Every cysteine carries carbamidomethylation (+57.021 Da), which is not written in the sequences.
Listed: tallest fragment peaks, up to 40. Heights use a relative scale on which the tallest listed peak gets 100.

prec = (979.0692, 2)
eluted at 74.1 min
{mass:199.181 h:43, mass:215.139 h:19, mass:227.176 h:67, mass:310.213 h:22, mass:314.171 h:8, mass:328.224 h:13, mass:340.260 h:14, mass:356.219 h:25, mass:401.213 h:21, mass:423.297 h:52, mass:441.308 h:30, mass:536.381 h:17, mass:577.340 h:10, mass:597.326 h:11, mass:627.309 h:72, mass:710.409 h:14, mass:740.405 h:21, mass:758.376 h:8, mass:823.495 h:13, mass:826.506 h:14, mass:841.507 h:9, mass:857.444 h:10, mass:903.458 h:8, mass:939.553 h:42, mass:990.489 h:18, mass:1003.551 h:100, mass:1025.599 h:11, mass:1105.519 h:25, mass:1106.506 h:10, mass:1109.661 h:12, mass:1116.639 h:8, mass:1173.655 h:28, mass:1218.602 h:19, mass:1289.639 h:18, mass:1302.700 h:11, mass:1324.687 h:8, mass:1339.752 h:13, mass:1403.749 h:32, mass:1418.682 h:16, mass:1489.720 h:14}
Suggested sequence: LIITITEGIPTLDM[Oxidation]LAVK
Conf.: very high, 99%
Alternative assignments: none
PTMs: oxidation on M14 | Molecular formula: C89H157N19O27S | Precursor mass error: +1.1 ppm | Explained intensity: 61% | Backbone bonds with an ion: 9 of 17 | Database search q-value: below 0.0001 | Protein: Succinate--CoA ligase [ADP-forming] subunit alpha (sucD, A0A6L9JF05) | Species: Photorhabdus laumondii | Order taken from the database: P10-D13, M14-K18
Peaks accounted for:
{mass:199.181 h:43 label:a2, mass:215.139 h:19 label:int(IT), mass:227.176 h:67 label:b2, mass:310.213 h:22 label:int(IIT-H2O), mass:314.171 h:8 label:unknown, mass:328.224 h:13 label:int(IIT), mass:340.260 h:14 label:b3, mass:356.219 h:25 label:unknown, mass:401.213 h:21 label:unknown, mass:423.297 h:52 label:b4-H2O, mass:441.308 h:30 label:b4, mass:536.381 h:17 label:b5-H2O, mass:577.340 h:10 label:y5, mass:597.326 h:11 label:unknown, mass:627.309 h:72 label:unknown, mass:710.409 h:14 label:unknown, mass:740.405 h:21 label:unknown, mass:758.376 h:8 label:unknown, mass:823.495 h:13 label:b8-H2O, mass:826.506 h:14 label:unknown, mass:841.507 h:9 label:b8, mass:857.444 h:10 label:unknown, mass:903.458 h:8 label:unknown, mass:939.553 h:42 label:y9-CH4SO, mass:990.489 h:18 label:unknown, mass:1003.551 h:100 label:y9, mass:1025.599 h:11 label:unknown, mass:1105.519 h:25 label:unknown, mass:1106.506 h:10 label:unknown, mass:1109.661 h:12 label:y11-CH4SO, mass:1116.639 h:8 label:y10, mass:1173.655 h:28 label:y11, mass:1218.602 h:19 label:unknown, mass:1289.639 h:18 label:unknown, mass:1302.700 h:11 label:y12, mass:1324.687 h:8 label:unknown, mass:1339.752 h:13 label:y13-CH4SO, mass:1403.749 h:32 label:y13, mass:1418.682 h:16 label:unknown, mass:1489.720 h:14 label:unknown}
Likely also present: IIELAEALDSYIPEPER (2+, m/z 979.51): b3 (356.219) | y3 (401.213) | y5 (627.309) | y6 (740.405) | y7 (903.458) | y8 (990.489) | y9 (1105.519) | y10 (1218.602) | y11 (1289.639) | y12 (1418.682) | y13 (1489.720)

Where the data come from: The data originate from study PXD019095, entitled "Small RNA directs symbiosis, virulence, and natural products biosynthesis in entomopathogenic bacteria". Sample organism: Photorhabdus laumondii. Protein cleavage by trypsin. Measurements were performed with Q Exactive as the instrument.